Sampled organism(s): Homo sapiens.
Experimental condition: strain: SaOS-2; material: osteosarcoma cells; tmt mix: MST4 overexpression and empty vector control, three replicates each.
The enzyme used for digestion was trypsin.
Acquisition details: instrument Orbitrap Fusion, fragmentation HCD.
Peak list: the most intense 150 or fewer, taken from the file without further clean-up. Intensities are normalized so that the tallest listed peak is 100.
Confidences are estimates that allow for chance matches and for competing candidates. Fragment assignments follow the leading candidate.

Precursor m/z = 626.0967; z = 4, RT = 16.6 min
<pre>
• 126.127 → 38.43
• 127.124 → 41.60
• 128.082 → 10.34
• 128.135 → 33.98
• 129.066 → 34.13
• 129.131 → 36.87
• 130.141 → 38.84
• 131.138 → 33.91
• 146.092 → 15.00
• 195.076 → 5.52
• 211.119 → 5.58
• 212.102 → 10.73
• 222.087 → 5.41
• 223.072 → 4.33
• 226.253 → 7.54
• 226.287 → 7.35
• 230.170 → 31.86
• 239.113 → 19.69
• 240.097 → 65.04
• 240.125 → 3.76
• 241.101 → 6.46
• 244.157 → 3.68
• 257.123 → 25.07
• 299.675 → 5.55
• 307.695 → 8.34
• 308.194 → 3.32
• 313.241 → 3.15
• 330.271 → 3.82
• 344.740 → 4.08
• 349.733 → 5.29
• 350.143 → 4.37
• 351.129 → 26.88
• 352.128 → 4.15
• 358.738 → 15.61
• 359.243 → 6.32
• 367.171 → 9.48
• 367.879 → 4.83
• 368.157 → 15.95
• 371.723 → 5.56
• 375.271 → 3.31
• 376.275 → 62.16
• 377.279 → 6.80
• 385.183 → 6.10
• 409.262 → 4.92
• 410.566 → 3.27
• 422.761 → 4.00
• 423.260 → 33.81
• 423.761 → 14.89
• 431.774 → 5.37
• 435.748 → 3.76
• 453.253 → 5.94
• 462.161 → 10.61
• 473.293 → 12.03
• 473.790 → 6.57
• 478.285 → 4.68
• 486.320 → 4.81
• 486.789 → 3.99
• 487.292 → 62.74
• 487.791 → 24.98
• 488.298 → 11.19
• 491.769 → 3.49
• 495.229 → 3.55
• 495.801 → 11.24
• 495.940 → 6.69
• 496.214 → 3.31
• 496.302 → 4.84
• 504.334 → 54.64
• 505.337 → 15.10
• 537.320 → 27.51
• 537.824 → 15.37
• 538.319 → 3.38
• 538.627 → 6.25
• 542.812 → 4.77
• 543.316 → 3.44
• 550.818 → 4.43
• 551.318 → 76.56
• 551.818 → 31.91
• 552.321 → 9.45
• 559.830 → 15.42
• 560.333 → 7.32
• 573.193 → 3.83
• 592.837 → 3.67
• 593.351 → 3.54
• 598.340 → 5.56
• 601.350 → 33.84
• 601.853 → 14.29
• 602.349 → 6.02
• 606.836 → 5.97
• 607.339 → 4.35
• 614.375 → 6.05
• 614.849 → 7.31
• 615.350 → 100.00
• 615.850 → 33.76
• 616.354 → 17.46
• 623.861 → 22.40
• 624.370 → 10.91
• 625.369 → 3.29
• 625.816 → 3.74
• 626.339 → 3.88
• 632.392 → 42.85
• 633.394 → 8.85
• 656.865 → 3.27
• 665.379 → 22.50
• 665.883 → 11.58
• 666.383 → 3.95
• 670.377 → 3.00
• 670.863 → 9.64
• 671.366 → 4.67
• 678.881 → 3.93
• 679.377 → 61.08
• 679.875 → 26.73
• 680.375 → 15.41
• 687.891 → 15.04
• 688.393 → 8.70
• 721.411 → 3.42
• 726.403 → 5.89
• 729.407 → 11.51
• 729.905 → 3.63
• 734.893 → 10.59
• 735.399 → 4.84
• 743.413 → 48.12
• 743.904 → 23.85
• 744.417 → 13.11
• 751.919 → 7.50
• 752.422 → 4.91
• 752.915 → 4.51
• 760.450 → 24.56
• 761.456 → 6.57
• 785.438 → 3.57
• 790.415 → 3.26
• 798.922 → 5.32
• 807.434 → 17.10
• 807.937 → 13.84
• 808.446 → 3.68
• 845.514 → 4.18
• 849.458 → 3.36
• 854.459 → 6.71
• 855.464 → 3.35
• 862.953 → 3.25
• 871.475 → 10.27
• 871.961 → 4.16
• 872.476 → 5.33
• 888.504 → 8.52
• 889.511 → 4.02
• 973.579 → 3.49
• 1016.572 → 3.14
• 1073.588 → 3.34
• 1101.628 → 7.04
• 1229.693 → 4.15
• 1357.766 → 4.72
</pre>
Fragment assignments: 615.350 is b6^2, 551.318 is b5^2, 487.292 is b4^2, 376.275 is y1, 679.377 is b7^2, 504.334 is y2, 743.413 is b8^2, 632.392 is y3, 127.124 is reporter ion, 130.141 is reporter ion, 126.127 is reporter ion, 129.131 is reporter ion, 128.135 is reporter ion, 131.138 is reporter ion, 423.260 is b3^2, 615.850 is b6^2 iso1, 551.818 is b5^2 iso1, 230.170 is whole tag, 679.875 is b7^2 iso1, 257.123 is internal QQ, 487.791 is b4^2 iso1, 760.450 is y4, 616.354 is b6^2 iso2, 807.434 is b9^2, 358.738 is b2^2, 680.375 is b7^2 iso2, 505.337 is y2 iso1, 423.761 is b3^2 iso1, 807.937 is b9^2 iso1, 488.298 is b4^2 iso2, 734.893 is b8-NH3^2, 871.475 is b10^2, 670.863 is b7-NH3^2, 552.321 is b5^2 iso2, 633.394 is y3 iso1, 888.504 is y5, 1101.628 is b5, 377.279 is y1 iso1, 761.456 is y4 iso1, 359.243 is b2^2 iso1, 385.183 is internal QQQ, 606.836 is b6-NH3^2, 798.922 is b9-NH3^2, 349.733 is b2-H2O^2, 735.399 is b8-NH3^2 iso1, 486.320 is y2-H2O, 542.812 is b5-NH3^2, 1357.766 is b7, 478.285 is b4-H2O^2, 671.366 is b7-NH3^2 iso1, 607.339 is b6-NH3^2 iso1, 845.514 is b3, 1229.693 is b6, 889.511 is y5 iso1, 244.157 is y2-NH3^2, 808.446 is b9^2 iso2, 973.579 is b4, 543.316 is b5-NH3^2 iso1, 862.953 is b10-NH3^2, 1016.572 is y6, 670.377 is b7-H2O^2
Peptide candidates: {"(tmt)-EK(tmt)EQQQQQQQQQQK(tmt)": "near certain"}
PTMs: a TMT 6/10/11-plex tag on the N-terminus, a TMT 6/10/11-plex tag on K2 and a TMT 6/10/11-plex tag on K14
Molecular formula: C96[13C]12H180N29[15N]3O35
Precursor error: -1.0 ppm
Intensity explained: 62%
Bond coverage: 12 of 13
Observed mass: 2500.358 Da
Order not shown by the fragments: E1-K2